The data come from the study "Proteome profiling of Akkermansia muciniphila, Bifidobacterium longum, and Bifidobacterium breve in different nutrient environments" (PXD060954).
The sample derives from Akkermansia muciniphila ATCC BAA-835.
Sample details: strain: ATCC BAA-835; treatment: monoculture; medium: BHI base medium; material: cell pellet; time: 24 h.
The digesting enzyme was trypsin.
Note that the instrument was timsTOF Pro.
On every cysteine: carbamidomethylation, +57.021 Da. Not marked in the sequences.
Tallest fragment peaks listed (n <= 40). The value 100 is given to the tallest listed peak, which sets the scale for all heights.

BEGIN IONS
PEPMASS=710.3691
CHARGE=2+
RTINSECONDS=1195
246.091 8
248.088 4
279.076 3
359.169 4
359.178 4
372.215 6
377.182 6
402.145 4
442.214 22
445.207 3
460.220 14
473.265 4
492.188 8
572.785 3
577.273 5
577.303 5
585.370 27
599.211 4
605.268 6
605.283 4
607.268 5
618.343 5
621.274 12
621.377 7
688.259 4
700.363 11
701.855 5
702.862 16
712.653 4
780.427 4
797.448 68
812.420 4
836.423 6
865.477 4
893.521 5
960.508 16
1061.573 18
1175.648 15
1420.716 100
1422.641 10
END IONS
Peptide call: MNITYPDLPISR
Probability correct: 90%
Mass error: +0.6 ppm
Matched intensity: 42%
Cleavages seen: 5 of 11
Protein's organism: Akkermansia muciniphila
Order taken from the database: M1-N2, P6-D7, L8-R12
Fragment assignments: 585.370 y5; 797.448 y7; 960.508 y8; 1061.573 y9; 246.091 b2; 359.178 b3; 460.220 b4; 780.427 y7-NH3; 442.214 b4-H2O; 605.268 b5-H2O; 701.855 p-NH3++